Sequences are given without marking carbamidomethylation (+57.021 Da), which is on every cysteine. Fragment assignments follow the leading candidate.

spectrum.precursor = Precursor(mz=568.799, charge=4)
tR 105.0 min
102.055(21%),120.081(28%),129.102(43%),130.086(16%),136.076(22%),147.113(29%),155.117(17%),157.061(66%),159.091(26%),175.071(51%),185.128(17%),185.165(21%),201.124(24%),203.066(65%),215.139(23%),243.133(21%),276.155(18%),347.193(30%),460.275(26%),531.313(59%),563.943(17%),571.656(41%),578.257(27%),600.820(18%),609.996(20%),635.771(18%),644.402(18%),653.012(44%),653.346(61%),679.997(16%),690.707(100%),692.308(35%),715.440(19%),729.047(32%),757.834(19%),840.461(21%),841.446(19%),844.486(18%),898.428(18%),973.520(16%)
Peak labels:
* 147.113 = y1
* 276.155 = y2
* 347.193 = y3
* 460.275 = y4
* 531.313 = y5
* 644.402 = y6
* 715.440 = y7
* 973.520 = y9
* 571.656 = y15^3
* 609.996 = y16^3
* 653.012 = y17^3
* 690.707 = y18^3
* 729.047 = y19^3
* 203.066 = b2
* 129.102 = y1-18
* 130.086 = y1-17
* 175.071 = a2
* 185.128 = internal-AI
* 215.139 = internal-LE-28
* 243.133 = internal-LE
* 102.055 = E immonium
* 653.346 = y17^3 M+1
Top hit: SDLEDQRVVKEEEAIALAEK
Probability: 99%
Modifications: none
Bonds covered: 13 of 19
Protein's organism: Homo sapiens
Neutral mass: 2271.167 Da
Stretches of unproven order: Q6-E11

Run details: organism=Homo sapiens. Conditions of this sample: material: prostate tissue, FFPE radical prostatectomy; extract: whole cell protein extract, FASP digest; method: super-SILAC spike-in, SAX fractionation, Q Exactive. Proteolysis was carried out with trypsin. Fragmentation used: HCD.